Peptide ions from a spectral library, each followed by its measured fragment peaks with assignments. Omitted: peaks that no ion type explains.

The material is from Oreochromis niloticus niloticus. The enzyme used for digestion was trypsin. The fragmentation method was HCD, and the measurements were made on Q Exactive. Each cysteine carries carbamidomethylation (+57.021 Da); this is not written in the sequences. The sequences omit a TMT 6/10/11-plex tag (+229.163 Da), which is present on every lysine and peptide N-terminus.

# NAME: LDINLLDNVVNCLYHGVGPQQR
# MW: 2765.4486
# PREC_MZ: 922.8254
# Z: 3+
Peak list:
101.07 17 immonium Q
110.07 100 immonium H
133.04 14 immonium C(cam)
136.08 36 immonium Y
175.12 44 y(1)+
186.12 14 int. NV-CO
214.12 14 int. NV
230.08 15 int. DN
230.17 93 whole tag
275.08 16 int. NC
343.25 18 b(1)+
439.73 27 y(8)++
458.28 50 b(2)+
528.29 14 y(4)+
571.36 20 b(3)+
585.31 51 y(5)+
685.41 78 b(4)+
741.40 82 y(7)+
798.49 72 b(5)+
878.46 54 y(8)+
911.58 26 b(6)+
1026.60 49 b(7)+
1041.52 35 y(9)+
1140.64 39 b(8)+
1239.72 22 b(9)+
1428.68 25 y(12)+
1429.68 25 y(12)+ isotope
1527.74 15 y(13)+
Assignment confidence: near certain, 99%

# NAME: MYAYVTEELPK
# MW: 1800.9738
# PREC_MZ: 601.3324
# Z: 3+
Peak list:
102.06 19 immonium E
104.05 3 immonium M
136.08 31 immonium Y
203.10 7 int. TE-CO
213.09 6 int. TE-H2O
230.17 33 whole tag
231.10 16 int. TE
237.17 16 y(2)++
241.08 5 int. EE-H2O
259.09 6 int. EE
360.14 5 int. TEE
361.21 8 b(1)+
376.28 30 y(1)+
473.33 100 y(2)+
524.27 10 b(2)+
567.32 3 a(3)+
586.41 4 y(3)+
595.31 34 b(3)+
730.38 5 a(4)+
758.37 40 b(4)+
857.44 16 b(5)+
940.48 8 b(6)-H2O+
958.49 6 b(6)+
1087.53 5 b(7)+
1216.57 4 b(8)+
Assignment confidence: near certain, 99%

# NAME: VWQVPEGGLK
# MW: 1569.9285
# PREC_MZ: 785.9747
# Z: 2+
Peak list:
159.09 7 immonium W
230.17 100 whole tag
301.24 29 a(1)+
315.15 7 int. WQ
329.24 49 b(1)+
376.28 36 y(1)+
487.32 4 a(2)+
489.36 4 y(2)+
515.32 23 b(2)+
546.38 4 y(3)+
603.40 16 y(4)+
615.38 10 a(3)+
643.38 60 b(3)+
714.45 11 a(4)+
742.45 33 b(4)+
829.50 93 y(6)+
928.57 15 y(7)+
968.54 4 b(6)+
1056.63 5 y(8)+
1242.71 14 y(9)+
Assignment confidence: near certain, 99%